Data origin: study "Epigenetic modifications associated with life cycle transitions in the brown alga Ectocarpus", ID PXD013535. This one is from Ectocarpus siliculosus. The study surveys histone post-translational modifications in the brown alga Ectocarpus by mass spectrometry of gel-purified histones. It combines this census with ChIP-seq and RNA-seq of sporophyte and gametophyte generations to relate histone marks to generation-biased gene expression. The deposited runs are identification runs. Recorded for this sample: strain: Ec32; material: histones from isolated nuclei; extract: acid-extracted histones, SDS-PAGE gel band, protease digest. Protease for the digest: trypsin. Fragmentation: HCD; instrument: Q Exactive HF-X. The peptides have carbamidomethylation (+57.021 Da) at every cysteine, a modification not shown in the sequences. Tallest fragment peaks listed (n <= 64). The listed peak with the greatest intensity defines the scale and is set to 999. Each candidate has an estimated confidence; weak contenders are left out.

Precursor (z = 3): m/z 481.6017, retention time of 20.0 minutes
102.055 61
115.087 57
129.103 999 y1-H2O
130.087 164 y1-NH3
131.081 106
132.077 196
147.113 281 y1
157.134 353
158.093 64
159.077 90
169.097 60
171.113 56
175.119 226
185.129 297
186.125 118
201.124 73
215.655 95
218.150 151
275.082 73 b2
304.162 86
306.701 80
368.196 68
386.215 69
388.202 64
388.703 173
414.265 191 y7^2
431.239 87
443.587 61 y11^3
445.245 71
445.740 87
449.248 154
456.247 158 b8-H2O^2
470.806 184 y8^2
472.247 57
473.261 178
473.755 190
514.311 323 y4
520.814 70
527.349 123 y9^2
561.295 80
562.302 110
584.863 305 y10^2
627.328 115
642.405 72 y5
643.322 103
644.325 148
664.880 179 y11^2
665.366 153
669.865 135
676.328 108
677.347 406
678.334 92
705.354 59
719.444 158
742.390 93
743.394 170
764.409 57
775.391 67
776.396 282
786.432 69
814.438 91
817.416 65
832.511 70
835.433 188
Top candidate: NCDLLGKKPNRK, probability 99%
PTMs: only the fixed ones
Molecular formula: C60H107N21O18S
Theoretical neutral mass: 1441.7824 Da
Share of listed intensity explained: 33%
Source protein: 50S ribosomal protein L28 (PRPL, D7G312)
Location: 52-63
Observed mass: 1441.783 Da